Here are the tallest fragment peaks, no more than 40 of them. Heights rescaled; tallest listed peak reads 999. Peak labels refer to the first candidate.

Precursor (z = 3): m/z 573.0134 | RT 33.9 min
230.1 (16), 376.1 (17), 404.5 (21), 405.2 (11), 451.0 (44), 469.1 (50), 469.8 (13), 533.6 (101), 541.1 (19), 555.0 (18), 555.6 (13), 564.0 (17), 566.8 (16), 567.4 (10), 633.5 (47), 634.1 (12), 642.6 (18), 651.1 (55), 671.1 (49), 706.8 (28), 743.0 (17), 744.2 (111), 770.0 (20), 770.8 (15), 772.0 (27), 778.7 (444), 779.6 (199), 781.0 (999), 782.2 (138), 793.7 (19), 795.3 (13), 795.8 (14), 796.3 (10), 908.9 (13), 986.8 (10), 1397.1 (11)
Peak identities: b2++ = 404.5; y1+ = 451.0; b3++ = 469.1; b4++ = 533.6; b6++ = 633.5; y3+ = 651.1; y6++ = 671.1
Peptide call: (tmtpro)-AK(tmtpro)EEAEK(tmtpro) (95%)
PTMs: a TMTpro tag on the N-terminus, a TMTpro tag on K2 and a TMTpro tag on K7
Molecular formula: C57[13C]21H132N12[15N]6O23
Calculated monoisotopic mass: 1716.0239 Da
Matched intensity: 14%
Bonds covered: 5 of 6
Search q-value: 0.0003
Residues whose order the peaks leave open: A5-E6

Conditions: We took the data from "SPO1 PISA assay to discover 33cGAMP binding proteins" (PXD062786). Source species: Bacillus phage SPO1. Recorded for this sample: material: phage-infected cell lysate; extract: soluble protein after heat treatment (PISA); multiplexed conditions: buffer control, 3′3′-cGAMP 200 µM, 3′3′-cGG 200 µM; heat gradient 48–58 °C. Protease for the digest: trypsin. Peptides were fragmented with CID and the spectra were recorded on Orbitrap Eclipse. The fragment scans are low resolution (about ±0.5 m/z).